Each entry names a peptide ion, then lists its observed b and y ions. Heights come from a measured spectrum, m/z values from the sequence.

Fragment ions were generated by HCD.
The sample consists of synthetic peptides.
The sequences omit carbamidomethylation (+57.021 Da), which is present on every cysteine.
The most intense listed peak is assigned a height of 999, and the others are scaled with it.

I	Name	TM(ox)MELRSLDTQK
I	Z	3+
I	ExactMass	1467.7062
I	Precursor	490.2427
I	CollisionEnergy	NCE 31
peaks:
> 147.113 | 440 = y1
> 249.090 | 293 = b2
> 275.171 | 48 = y2
> 376.219 | 293 = y3
> 380.131 | 31 = b3
> 389.683 | 14 = b6^2+
> 424.235 | 20 = y7^2+
> 433.199 | 15 = b7^2+
> 480.777 | 274 = y8^2+
> 509.173 | 20 = b4
> 545.299 | 192 = y9^2+
> 547.254 | 34 = b9^2+
> 604.330 | 37 = y5
> 610.819 | 999 = y10^2+
> 684.336 | 207 = y11^2+
> 691.362 | 72 = y6
> 960.547 | 11 = y8
> 1093.502 | 32 = b9

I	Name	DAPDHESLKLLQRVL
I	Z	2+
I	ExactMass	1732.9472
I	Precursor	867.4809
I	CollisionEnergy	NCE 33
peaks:
> 132.102 | 159 = y1
> 187.071 | 185 = b2
> 231.170 | 82 = y2
> 284.124 | 163 = b3
> 387.271 | 459 = y3
> 433.188 | 159 = b8^2+
> 515.330 | 642 = y4
> 536.210 | 374 = b5
> 628.414 | 956 = y5
> 665.253 | 291 = b6
> 668.409 | 760 = y11^2+
> 725.922 | 110 = y12^2+
> 741.498 | 999 = y6
> 752.285 | 149 = b7
> 774.449 | 648 = y13^2+
> 809.967 | 290 = y14^2+
> 869.593 | 967 = y7

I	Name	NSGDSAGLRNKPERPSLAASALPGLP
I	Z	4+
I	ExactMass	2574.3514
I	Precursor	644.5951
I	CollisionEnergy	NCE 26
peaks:
> 116.071 | 999 = y1
> 202.082 | 62 = b2
> 229.155 | 90 = y2
> 374.131 | 28 = b4
> 383.229 | 176 = y4
> 527.269 | 27 = b15^3+
> 550.776 | 26 = b11^2+
> 556.280 | 24 = b16^3+
> 617.654 | 28 = b18^3+
> 641.333 | 34 = b19^3+
> 670.344 | 194 = b20^3+
> 694.023 | 750 = b21^3+
> 731.717 | 485 = b22^3+
> 764.068 | 36 = b23^3+
> 783.075 | 324 = b24^3+
> 820.770 | 56 = b25^3+
> 821.110 | 90 = y25^3+
> 858.406 | 31 = b9
> 961.496 | 40 = b19^2+
> 1005.012 | 85 = b20^2+
> 1040.530 | 820 = b21^2+
> 1097.072 | 723 = b22^2+
> 1174.109 | 389 = b24^2+

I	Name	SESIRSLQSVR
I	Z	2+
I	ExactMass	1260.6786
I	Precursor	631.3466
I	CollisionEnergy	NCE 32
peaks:
> 175.119 | 750 = y1
> 217.082 | 302 = b2
> 274.187 | 70 = y2
> 304.114 | 187 = b3
> 361.219 | 109 = y3
> 423.251 | 33 = y7^2+
> 479.793 | 75 = y8^2+
> 489.278 | 126 = y4
> 494.757 | 33 = b9^2+
> 523.309 | 999 = y9^2+
> 544.291 | 24 = b10^2+
> 573.299 | 150 = b5
> 587.831 | 44 = y10^2+
> 602.362 | 95 = y5
> 660.331 | 47 = b6
> 689.394 | 440 = y6
> 773.415 | 104 = b7
> 901.474 | 139 = b8
> 988.506 | 185 = b9
> 1087.574 | 224 = b10

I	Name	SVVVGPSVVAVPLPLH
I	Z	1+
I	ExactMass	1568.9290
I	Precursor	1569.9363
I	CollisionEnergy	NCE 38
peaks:
> 156.077 | 999 = y1
> 187.108 | 227 = b2
> 269.161 | 182 = y2
> 286.176 | 308 = b3
> 366.214 | 876 = y3
> 385.245 | 73 = b4
> 442.266 | 51 = b5
> 479.298 | 73 = y4
> 539.319 | 87 = b6
> 576.350 | 168 = y5
> 626.351 | 35 = b7
> 725.419 | 54 = b8

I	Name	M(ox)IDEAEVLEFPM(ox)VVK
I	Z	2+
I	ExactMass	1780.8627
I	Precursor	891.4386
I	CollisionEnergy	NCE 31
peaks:
> 147.113 | 83 = y1
> 246.181 | 112 = y2
> 261.127 | 560 = b2
> 345.250 | 79 = y3
> 376.154 | 610 = b3
> 492.285 | 34 = y4
> 505.196 | 331 = b4
> 576.233 | 212 = b5
> 589.338 | 999 = y5
> 705.276 | 196 = b6
> 736.406 | 406 = y6
> 804.344 | 94 = b7
> 865.449 | 280 = y7
> 917.428 | 26 = b8
> 978.533 | 377 = y8
> 1046.471 | 20 = b9
> 1077.601 | 229 = y9
> 1193.539 | 7 = b10
> 1206.644 | 184 = y10
> 1277.681 | 138 = y11
> 1406.724 | 50 = y12
> 1521.750 | 122 = y13
> 1634.835 | 6 = y14

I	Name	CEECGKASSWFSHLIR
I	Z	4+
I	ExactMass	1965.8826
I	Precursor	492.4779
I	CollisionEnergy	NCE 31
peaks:
> 175.119 | 237 = y1
> 269.677 | 414 = y4^2+
> 288.203 | 206 = y2
> 290.081 | 298 = b2
> 313.193 | 353 = y5^2+
> 386.727 | 289 = y6^2+
> 401.287 | 554 = y3
> 419.123 | 80 = b3
> 444.579 | 59 = y11^3+
> 463.586 | 148 = y12^3+
> 479.767 | 185 = y7^2+
> 516.930 | 409 = y13^3+
> 523.283 | 281 = y8^2+
> 538.346 | 640 = y4
> 559.944 | 371 = y14^3+
> 566.799 | 313 = y9^2+
> 602.317 | 507 = y10^2+
> 602.958 | 269 = y15^3+
> 625.378 | 999 = y5
> 666.365 | 81 = y11^2+
> 694.875 | 101 = y12^2+
> 772.446 | 638 = y6
> 958.526 | 65 = y7

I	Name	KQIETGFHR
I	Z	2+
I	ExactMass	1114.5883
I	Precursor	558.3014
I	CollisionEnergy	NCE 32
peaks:
> 175.119 | 435 = y1
> 257.161 | 128 = b2
> 370.245 | 104 = b3
> 499.287 | 61 = b4
> 516.268 | 121 = y4
> 617.315 | 291 = y5
> 746.358 | 491 = y6
> 859.442 | 999 = y7
> 941.484 | 89 = b8
> 987.501 | 509 = y8

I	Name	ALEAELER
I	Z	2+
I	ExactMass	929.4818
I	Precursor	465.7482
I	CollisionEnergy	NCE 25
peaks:
> 175.119 | 63 = y1
> 185.128 | 519 = b2
> 273.648 | 8 = y4^2+
> 304.162 | 106 = y2
> 309.166 | 3 = y5^2+
> 314.171 | 118 = b3
> 373.688 | 27 = y6^2+
> 385.208 | 35 = b4
> 417.246 | 135 = y3
> 430.230 | 71 = y7^2+
> 514.251 | 16 = b5
> 546.288 | 197 = y4
> 617.325 | 561 = y5
> 627.335 | 3 = b6
> 746.368 | 999 = y6
> 859.452 | 16 = y7

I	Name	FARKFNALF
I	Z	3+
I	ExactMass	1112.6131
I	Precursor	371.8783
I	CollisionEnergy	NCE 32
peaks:
> 166.086 | 999 = y1
> 219.113 | 66 = b2
> 279.170 | 14 = y2
> 325.692 | 36 = b5^2+
> 375.214 | 104 = b3
> 382.714 | 114 = b6^2+
> 418.232 | 151 = b7^2+
> 474.774 | 15 = b8^2+
> 503.309 | 77 = b4
> 650.377 | 62 = b5
> 739.414 | 35 = y6
> 764.420 | 149 = b6
> 835.457 | 94 = b7